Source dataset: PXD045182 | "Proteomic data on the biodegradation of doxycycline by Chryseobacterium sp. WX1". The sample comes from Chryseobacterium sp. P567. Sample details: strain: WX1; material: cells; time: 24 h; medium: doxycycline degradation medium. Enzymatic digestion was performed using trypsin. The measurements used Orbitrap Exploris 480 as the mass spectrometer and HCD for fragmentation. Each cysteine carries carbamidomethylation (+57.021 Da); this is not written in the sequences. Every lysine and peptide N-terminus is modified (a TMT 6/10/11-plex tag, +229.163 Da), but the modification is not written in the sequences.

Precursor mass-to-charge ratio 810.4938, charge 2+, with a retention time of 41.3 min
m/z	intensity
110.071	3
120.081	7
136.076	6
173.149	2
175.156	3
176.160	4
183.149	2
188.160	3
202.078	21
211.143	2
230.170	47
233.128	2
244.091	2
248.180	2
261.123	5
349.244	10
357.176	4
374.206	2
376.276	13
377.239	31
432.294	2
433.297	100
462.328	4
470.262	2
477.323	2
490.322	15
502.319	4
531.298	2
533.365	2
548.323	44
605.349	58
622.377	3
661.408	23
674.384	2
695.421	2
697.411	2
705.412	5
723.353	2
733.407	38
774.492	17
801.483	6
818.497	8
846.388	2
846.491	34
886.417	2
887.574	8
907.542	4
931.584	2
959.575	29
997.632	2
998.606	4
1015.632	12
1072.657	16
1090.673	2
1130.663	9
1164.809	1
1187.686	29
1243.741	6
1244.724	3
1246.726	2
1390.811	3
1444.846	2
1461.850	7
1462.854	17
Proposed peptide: FIDQIILN[Deamidated]GK
Est. probability: 99%
Next best: none
Mods: deamidation on N8 | Molecular formula: C70[13C]8H128N14[15N]2O20 | Calculated mass: 1618.9700 Da | Precursor mass error: +1.9 ppm | Intensity explained: 83% | Bonds covered: 9 of 9 | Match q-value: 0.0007 | Precursor neutral mass: 1618.973 Da | Stretches of unproven order: none
Assigned peaks: 433.30 = y2; 605.35 = b3; 230.17 = cleaved tag; 548.32 = y3; 733.41 = b4; 846.49 = b5; 377.24 = b1; 1187.69 = b8; 959.58 = b6; 661.41 = y4; 774.49 = y5; 1072.66 = b7; 490.32 = b2; 376.28 = y1; 1015.63 = y7; 349.24 = a1; 1130.66 = y8; 887.57 = y6; 818.50 = a5; 120.08 = Imm-F; 1243.74 = y9; 801.48 = precursor-18(2+); 705.41 = a4; 998.61 = y7-17; 357.18 = int. IDQ; 462.33 = a2; 622.38 = y9(2+); 470.26 = int. IDQI; 931.58 = a6; 531.30 = y3-17; 244.09 = int. DQ